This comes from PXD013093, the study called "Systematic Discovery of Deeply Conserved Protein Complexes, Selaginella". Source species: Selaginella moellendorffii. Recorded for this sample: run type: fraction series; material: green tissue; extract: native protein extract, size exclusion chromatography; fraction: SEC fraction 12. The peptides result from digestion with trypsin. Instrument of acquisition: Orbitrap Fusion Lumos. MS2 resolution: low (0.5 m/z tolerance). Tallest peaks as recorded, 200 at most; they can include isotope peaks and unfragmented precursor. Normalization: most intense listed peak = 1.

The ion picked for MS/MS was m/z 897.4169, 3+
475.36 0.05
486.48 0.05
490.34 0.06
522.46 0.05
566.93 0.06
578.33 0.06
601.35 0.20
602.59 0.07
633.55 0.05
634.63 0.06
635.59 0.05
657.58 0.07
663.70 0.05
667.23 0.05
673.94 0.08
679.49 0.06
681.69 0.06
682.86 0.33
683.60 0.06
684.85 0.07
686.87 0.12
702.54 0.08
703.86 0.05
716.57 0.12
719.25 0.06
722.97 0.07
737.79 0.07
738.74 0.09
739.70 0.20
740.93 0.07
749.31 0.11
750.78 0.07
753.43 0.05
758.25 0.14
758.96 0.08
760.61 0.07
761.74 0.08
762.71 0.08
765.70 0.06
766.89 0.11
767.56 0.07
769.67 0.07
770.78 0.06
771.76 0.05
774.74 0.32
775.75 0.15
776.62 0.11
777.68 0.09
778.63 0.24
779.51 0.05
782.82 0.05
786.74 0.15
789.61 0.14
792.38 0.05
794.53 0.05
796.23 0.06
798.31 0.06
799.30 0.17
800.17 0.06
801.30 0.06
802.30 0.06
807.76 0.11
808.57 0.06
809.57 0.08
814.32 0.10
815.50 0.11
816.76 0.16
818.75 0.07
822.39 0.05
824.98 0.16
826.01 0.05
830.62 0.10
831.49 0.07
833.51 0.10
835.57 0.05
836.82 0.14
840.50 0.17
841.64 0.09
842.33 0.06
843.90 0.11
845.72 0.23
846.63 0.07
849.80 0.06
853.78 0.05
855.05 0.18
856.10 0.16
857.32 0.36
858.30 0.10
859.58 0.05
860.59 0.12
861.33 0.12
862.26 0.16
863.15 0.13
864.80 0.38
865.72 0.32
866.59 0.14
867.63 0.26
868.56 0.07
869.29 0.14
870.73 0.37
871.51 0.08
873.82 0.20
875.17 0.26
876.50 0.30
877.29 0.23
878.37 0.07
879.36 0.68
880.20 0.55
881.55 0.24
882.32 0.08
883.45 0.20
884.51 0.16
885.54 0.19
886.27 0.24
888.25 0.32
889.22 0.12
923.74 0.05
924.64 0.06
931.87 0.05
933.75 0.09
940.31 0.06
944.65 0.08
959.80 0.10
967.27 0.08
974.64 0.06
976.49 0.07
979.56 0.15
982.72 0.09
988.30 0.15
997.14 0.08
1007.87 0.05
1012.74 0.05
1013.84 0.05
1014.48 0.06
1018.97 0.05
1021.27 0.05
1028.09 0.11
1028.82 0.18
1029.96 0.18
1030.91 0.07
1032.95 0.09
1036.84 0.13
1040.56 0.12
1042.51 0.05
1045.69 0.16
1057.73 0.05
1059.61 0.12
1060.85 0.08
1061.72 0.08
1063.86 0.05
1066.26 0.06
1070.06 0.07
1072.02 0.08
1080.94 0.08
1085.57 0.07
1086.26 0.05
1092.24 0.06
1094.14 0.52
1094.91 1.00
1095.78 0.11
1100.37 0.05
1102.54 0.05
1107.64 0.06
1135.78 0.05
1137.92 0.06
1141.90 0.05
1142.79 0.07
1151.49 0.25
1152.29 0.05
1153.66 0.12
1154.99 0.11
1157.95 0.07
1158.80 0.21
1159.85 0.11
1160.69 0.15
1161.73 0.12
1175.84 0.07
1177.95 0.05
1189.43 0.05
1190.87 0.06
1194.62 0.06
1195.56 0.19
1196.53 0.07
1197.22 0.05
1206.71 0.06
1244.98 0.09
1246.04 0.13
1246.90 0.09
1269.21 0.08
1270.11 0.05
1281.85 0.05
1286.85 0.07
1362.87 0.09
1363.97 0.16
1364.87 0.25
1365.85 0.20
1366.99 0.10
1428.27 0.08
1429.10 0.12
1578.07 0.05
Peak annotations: 944.65 is y8 | 1059.61 is y9 +D | 778.63 is y13²⁺ | 766.89 is b13²⁺ | 873.82 is b15²⁺ +VD | 864.80 is b15-H2O²⁺ | 601.35 is y5 or b6 | 1045.69 is y17²⁺ or b18²⁺ | 1094.14 is y18²⁺ or b19²⁺
Rank 1: SNTSNPTW(+3.99)NEHFIVDVEDPQTQK
Conf.: 75%
Alternative assignments: another sequence or form, probability 25%